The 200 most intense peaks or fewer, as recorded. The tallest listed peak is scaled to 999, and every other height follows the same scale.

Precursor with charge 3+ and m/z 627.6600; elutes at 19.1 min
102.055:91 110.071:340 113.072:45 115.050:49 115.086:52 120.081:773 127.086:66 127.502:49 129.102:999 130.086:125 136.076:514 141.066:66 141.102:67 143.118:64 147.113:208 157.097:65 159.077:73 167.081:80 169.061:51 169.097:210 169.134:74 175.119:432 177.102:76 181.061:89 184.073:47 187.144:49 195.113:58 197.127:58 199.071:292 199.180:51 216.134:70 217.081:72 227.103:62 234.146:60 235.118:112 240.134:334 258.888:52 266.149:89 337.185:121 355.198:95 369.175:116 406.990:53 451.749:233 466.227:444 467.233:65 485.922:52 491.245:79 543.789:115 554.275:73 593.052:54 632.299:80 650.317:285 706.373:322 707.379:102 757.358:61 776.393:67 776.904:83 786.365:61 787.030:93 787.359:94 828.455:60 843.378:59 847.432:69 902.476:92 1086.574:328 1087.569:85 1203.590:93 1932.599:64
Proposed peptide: ESLPPAAEPSPVSKEQSK (prob. 90%)
Chemical formula: C81H133N21O30; Calculated mass: 1879.9527 Da; Intensity explained: 46%; Species: Homo sapiens; Observed mass: 1879.958 Da; Stretches of unproven order: E1-S2, P4-E8, P9-S10, P11-V12, S13-K14, E15-Q16
Fragment ions: 102.055 (a(1)+), 129.102 (y(1)-H2O+), 130.086 (y(1)-NH3+), 147.113 (y(1)+), 199.071 (b(2)-H2O+), 216.134 (y(2)-H2O+), 217.081 (b(2)+), 234.146 (y(2)+), 240.134 (int. PAA), 266.149 (int. PPA), 337.185 (int. PPAA), 369.175 (int. PAAE), 451.749 (y(8)++), 466.227 (int. PPAAE), 467.233 (int. PPAAE isotope), 491.245 (y(4)+), 543.789 (y(10)++), 706.373 (y(6)+), 707.379 (y(6)+ isotope), 776.393 (y(15)++), 1086.574 (y(10)+), 1087.569 (y(10)+ isotope)

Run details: Sample organism: Homo sapiens. Sample conditions: strain: primary human umbilical vein endothelial cells (HUVEC); material: cells; extract: nuclear protein fraction; treatment: untreated control; method: Q Exactive, data-dependent label-free. Enzyme: trypsin. The experiment used HCD for fragmentation.